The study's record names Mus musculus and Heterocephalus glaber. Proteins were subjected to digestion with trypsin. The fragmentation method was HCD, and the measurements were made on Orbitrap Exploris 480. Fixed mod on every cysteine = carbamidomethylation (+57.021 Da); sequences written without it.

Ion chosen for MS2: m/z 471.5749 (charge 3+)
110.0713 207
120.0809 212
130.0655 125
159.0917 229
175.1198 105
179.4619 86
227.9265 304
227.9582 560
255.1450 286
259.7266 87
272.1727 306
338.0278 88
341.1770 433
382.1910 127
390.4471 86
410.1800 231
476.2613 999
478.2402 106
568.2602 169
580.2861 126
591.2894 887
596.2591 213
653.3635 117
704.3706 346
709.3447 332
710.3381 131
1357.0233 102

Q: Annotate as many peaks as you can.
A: y1 175.1198, y2 272.1727, y4 476.2613, y5 591.2894, y6 704.3706, b4 410.1800, b5 596.2591, b6 709.3447, y2-NH3 255.1450, a5 568.2602, Imm-H 110.0713, Imm-F 120.0809, Imm-W 159.0917

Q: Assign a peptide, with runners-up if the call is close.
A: SGQHWLLDGFPR
How sure: firm, 99%
Other candidates: -

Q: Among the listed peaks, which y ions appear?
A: y1, y2, y4, y5 and y6.